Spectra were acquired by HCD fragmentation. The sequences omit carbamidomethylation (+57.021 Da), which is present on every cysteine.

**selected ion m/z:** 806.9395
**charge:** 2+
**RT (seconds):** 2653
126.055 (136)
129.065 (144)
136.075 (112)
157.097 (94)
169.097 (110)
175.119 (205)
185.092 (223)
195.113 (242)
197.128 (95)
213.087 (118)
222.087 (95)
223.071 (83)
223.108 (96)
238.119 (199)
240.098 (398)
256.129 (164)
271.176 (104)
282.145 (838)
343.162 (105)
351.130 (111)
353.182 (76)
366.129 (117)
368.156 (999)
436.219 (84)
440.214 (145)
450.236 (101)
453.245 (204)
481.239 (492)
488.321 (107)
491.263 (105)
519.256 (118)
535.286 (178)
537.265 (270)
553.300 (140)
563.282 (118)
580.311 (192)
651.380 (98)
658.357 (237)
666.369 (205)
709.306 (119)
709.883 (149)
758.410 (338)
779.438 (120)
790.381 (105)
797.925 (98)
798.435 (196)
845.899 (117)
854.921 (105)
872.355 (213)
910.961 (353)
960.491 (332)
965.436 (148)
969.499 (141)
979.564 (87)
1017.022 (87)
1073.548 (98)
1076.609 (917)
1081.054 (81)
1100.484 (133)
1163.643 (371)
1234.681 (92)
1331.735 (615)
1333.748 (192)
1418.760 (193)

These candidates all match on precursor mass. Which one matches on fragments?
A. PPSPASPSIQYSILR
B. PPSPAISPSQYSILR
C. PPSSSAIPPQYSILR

Choice A, PPSPASPSIQYSILR. Number of matched b and y ions: 17 for A, 14 for B and 11 for C.

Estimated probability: 0.99
Peak labels:
136.08 → imm. Y
157.10 → int PS-CO
169.10 → int PA
175.12 → y1
185.09 → int PS
195.11 → b2
238.12 → int SPA-H2O
256.13 → int SPA
271.18 → y2-NH3
282.15 → b3
343.16 → int SPAS
353.18 → int PSPA
440.21 → int PSPAS
450.24 → b5
488.32 → y4
519.26 → b6-H2O
537.27 → b6
553.30 → int PASPSI
651.38 → y5
666.37 → y12 2+
709.88 → y13 2+
758.41 → y14 2+
779.44 → y6
797.93 → precursor-H2O 2+
798.44 → precursor-NH3 2+
979.56 → y8
1076.61 → y9
1163.64 → y10
1234.68 → y11
1331.74 → y12
1418.76 → y13